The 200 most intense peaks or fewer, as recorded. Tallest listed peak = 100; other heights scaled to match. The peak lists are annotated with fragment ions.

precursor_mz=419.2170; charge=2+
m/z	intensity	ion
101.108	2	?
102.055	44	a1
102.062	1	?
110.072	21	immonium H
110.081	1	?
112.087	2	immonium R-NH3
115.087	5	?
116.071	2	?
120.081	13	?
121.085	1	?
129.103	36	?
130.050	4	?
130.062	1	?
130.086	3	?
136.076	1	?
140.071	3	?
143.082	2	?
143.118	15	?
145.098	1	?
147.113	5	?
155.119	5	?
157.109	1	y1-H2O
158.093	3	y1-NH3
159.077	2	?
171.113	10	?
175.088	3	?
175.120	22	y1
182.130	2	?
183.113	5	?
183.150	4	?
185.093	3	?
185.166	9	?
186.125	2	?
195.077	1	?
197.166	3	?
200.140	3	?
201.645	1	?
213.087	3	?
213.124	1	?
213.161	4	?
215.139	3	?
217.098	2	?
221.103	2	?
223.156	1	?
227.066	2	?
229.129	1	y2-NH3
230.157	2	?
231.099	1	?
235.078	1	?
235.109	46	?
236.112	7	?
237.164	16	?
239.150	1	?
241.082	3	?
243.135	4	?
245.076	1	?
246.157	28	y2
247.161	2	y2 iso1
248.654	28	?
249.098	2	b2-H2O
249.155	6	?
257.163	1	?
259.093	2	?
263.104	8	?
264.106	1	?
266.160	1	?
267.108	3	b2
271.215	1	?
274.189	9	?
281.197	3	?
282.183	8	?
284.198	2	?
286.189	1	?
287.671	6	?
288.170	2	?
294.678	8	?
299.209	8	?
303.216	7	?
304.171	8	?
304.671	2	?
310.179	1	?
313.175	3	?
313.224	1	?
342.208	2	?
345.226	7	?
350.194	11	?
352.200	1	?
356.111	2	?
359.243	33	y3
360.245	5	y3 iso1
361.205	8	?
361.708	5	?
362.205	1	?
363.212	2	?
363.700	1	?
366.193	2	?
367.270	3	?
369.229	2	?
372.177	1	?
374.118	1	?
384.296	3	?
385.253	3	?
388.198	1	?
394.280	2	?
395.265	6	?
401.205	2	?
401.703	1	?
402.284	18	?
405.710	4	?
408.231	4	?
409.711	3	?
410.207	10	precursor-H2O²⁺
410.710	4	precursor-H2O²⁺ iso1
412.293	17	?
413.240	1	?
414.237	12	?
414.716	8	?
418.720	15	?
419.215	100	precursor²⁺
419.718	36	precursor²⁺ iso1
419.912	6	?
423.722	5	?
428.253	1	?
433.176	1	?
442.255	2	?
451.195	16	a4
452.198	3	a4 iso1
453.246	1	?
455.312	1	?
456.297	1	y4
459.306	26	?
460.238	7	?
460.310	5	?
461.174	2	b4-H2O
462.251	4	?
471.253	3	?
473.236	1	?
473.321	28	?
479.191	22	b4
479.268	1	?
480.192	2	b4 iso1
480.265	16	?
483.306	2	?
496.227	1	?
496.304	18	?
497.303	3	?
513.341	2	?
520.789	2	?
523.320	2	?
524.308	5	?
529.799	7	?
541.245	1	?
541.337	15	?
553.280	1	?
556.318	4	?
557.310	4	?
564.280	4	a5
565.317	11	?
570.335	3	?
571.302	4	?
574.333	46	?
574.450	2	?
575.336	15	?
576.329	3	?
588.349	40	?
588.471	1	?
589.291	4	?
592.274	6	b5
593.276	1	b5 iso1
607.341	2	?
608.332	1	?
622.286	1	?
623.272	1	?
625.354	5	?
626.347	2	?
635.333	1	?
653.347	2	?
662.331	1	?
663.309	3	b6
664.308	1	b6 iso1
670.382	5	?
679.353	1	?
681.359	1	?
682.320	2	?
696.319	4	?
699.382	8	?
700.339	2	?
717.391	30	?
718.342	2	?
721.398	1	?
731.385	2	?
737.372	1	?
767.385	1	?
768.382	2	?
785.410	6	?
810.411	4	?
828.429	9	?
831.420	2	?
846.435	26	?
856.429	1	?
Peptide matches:
1. EHDPLAR [0.60]
2. EHPDLAR [0.10]
These differ by one swap of neighbours.
Observed mass: 836.419 Da

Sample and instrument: The biological material was derived from Desulfofundulus sp. TPOSR. Conditions of this sample: strain: TPOSR (DSM 110707); genome: GCF_011393055.1; material: cells; treatment: lactate (20 mM) as electron donor; time: mid-exponential phase. Digested with trypsin. MS instrument: Orbitrap Exploris 480 | fragmentation: HCD.